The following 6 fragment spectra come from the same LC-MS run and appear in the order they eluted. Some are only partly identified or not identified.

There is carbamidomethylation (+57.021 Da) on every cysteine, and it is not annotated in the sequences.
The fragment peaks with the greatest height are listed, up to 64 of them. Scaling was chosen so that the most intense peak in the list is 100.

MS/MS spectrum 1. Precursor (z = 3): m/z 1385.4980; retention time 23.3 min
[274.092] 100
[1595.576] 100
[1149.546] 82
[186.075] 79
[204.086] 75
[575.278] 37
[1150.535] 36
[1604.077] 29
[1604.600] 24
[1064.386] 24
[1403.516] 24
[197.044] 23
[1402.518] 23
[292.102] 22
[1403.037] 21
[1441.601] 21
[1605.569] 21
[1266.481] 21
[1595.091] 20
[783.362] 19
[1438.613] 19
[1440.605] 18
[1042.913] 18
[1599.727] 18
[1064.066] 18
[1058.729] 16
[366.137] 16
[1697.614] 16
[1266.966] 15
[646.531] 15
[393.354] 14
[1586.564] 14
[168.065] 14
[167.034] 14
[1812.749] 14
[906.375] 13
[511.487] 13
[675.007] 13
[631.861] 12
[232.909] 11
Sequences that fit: unassigned

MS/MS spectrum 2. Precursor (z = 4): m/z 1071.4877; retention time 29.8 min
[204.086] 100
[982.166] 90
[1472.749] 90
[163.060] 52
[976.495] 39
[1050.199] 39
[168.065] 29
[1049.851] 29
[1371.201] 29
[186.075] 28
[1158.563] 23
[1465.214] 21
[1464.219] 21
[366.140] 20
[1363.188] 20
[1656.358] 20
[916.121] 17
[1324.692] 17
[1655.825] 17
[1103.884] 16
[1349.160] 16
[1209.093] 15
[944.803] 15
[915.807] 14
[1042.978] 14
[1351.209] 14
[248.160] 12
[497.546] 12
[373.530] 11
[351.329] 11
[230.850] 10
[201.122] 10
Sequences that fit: no confident match

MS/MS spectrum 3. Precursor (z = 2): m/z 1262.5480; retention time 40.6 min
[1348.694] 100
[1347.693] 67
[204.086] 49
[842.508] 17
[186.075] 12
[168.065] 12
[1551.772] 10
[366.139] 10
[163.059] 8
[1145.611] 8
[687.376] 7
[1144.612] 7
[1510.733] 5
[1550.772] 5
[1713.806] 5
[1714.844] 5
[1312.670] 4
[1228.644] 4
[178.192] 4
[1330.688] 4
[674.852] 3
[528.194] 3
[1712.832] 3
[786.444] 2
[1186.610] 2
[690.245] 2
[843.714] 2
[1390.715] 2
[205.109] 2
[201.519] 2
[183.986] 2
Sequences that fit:
  IMN[Glycan:HexNAc2Hex6]VSGGPITR picked at isotope +1: fairly high, 90%
Chemical formula: C100H171N17O55S; Theoretical neutral mass: 2522.0827 Da; Share of listed intensity explained: 80%; Cleavages seen: 2 of 10; Source protein: Retinal-specific phospholipid-transporting ATPase ABCA4 (ABCA4, P78363); Species: Homo sapiens; Stretches of unproven order: I1-N3, S5-R11
Identified fragments:
  687.38 y7
  786.44 y8 +V
  168.07 HexNAc-2H2O
  186.08 HexNAc-H2O
  204.09 HexNAc
  366.14 HexHexNAc
  528.19 Hex2HexNAc
  1144.61 Y0
  1347.69 Y1
  1550.77 Y2
  1712.83 Y3
  1145.61 Y0 isotope
  1348.69 Y1 isotope
  1551.77 Y2 isotope

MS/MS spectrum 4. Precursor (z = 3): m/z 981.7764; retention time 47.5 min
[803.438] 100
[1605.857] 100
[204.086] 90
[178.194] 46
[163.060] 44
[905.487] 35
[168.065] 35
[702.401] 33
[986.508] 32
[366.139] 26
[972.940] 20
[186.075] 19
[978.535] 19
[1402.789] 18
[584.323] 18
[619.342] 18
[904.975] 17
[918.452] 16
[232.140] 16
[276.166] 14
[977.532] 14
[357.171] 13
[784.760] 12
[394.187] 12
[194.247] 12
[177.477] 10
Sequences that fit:
  IVN[Glycan:HexNAc2Hex7]VSSLAHHLGR: fairly high, 90%
Chemical formula: C119H199N23O62; Theoretical neutral mass: 2942.3126 Da; Precursor mass error: -1.8 ppm; Share of listed intensity explained: 57%; Cleavages seen: 3 of 12; Source protein: Retinol dehydrogenase 11 (RDH11, Q8TC12); Species: Homo sapiens; Stretches of unproven order: I1-V4, S5-A8, H9-L11, G12-R13
Identified fragments:
  232.14 y2 +GR
  619.34 y5 +HHL
  977.53 y9
  168.07 HexNAc-2H2O
  186.08 HexNAc-H2O
  204.09 HexNAc
  366.14 HexHexNAc
  803.44 Y1^2
  904.98 Y2^2
  1402.79 Y0
  1605.86 Y1

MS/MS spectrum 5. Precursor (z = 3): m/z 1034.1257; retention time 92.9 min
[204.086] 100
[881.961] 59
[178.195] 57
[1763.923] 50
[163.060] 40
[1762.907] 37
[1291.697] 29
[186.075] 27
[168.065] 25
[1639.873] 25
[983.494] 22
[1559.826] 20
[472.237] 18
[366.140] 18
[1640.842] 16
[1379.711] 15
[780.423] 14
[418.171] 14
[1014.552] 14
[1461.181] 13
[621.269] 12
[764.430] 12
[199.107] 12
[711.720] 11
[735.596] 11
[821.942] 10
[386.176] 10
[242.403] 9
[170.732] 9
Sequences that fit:
  TPSVSPN[Glycan:HexNAc2Hex7]ITQLFQK: fairly high, 90%
Chemical formula: C128H210N20O67; Theoretical neutral mass: 3099.3640 Da; Precursor mass error: -2.8 ppm; Share of listed intensity explained: 58%; Cleavages seen: 3 of 13; Source protein: Retinal-specific phospholipid-transporting ATPase ABCA4 (ABCA4, P78363); Species: Homo sapiens; Stretches of unproven order: T1-P2, S3-S5, P6-I8, T9-K14
Identified fragments:
  764.43 y6
  199.11 b2 +TP
  472.24 b5 +SVS
  168.07 HexNAc-2H2O
  186.08 HexNAc-H2O
  204.09 HexNAc
  366.14 HexHexNAc
  780.42 Y0^2
  881.96 Y1^2
  983.49 Y2^2
  1559.83 Y0
  1762.91 Y1
  1763.92 Y1 isotope

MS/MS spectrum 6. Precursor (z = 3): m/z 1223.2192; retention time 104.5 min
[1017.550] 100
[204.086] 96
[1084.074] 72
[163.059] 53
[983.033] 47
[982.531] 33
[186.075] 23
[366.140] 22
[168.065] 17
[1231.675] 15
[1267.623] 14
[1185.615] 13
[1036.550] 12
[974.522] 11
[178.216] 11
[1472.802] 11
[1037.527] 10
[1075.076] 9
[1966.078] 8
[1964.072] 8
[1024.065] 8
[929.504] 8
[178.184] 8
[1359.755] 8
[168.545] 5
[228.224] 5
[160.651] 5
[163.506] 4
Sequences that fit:
  N[Glycan:HexNAc2Hex8]YTLLQTIPPFERPFK picked at isotope +1: fairly high, 90%
Chemical formula: C158H248N24O74; Theoretical neutral mass: 3665.6381 Da; Share of listed intensity explained: 74%; Cleavages seen: 4 of 15; Source protein: Protein sel-1 homolog 3 (SEL1L3, Q68CR1); Species: Homo sapiens; Stretches of unproven order: N1-L4, T7-I8, P9-K16
Identified fragments:
  1017.55 y8
  1231.68 y10 +TI
  1359.76 y11 +Q
  1472.80 y12 +L
  929.50 b8-H2O
  168.07 HexNAc-2H2O
  186.08 HexNAc-H2O
  204.09 HexNAc
  366.14 HexHexNAc
  982.53 Y0^2
  1084.07 Y1^2
  1185.62 Y2^2
  1964.07 Y0
  983.03 Y0^2 isotope

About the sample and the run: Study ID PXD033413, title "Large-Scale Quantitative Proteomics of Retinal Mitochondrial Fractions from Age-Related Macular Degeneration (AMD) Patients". The sample originates from Homo sapiens. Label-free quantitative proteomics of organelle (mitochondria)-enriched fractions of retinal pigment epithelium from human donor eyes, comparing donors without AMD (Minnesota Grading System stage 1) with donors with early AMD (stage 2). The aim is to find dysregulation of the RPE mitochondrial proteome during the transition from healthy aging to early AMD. Conditions of this sample: material: retinal pigment epithelium, organelle-enriched fraction; clinical group: early AMD (Minnesota Grading System stage 2). Digested with trypsin. The mass spectrometer used for acquisition was Orbitrap Fusion Lumos.